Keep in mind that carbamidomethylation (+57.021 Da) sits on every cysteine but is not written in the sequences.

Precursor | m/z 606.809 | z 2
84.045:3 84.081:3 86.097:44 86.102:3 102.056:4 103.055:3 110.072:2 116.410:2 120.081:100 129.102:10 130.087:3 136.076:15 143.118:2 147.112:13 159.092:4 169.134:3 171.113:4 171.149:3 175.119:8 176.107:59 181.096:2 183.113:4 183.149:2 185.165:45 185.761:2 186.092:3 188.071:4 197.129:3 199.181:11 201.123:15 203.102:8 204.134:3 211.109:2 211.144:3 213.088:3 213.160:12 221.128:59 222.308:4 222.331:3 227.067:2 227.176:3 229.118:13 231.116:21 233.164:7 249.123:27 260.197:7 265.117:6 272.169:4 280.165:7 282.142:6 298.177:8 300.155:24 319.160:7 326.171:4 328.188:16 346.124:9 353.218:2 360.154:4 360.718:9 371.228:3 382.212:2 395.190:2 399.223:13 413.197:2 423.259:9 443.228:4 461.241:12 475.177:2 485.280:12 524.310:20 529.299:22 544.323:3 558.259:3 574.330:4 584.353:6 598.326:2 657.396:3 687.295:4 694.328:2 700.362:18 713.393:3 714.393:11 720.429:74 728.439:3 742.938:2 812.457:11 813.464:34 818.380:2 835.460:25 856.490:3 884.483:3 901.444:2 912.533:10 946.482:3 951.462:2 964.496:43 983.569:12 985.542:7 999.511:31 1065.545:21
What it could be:
1. FTEDPVTYIK (confident)
Modified residues: none | Chemical formula: C57H85N11O18 | Calculated monoisotopic mass: 1211.6074 Da | Intensity explained: 53% | Protein match: Calcium-binding protein cnx1 (SMACR_04852, A0A8S8ZU24) | Protein positions: 474-483 | Neutral mass: 1211.603 Da
Fragment assignments: 147.112 y1 | 260.197 y2 | 423.259 y3 | 524.310 y4 | 720.429 y6 | 360.718 y6++ | 835.460 y7 | 964.496 y8 | 1065.545 y9 | 249.123 b2 | 129.102 y1-H2O | 130.087 y1-NH3 | 946.482 y8-H2O | 231.116 b2-H2O | 360.154 b3-H2O | 475.177 b4-H2O | 221.128 a2 | 169.134 internal PV-CO | 183.113 internal VT-H2O | 197.129 internal PV | 201.123 internal VT | 213.088 internal DP | 265.117 internal TY | 280.165 internal PVT-H2O | 298.177 internal PVT | 346.124 internal TED | 461.241 internal PVTY | 84.045 immonium E-H2O | 84.081 immonium K-NH3 | 86.097 immonium L/I | 102.056 immonium E | 120.081 immonium F | 136.076 immonium Y

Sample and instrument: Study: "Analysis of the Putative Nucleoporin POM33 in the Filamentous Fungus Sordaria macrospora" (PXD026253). Material from Sordaria macrospora was analysed. Sample conditions: material: mycelium; medium: biomalt maize medium (BMM), liquid; time: 3 days growth; extract: anti-TagRFP-T pulldown, in-gel tryptic digest. Cleaved with trypsin. The spectra were recorded on Q Exactive HF. Fragment m/z values are singly charged equivalents where a charge could be assigned, and as recorded otherwise.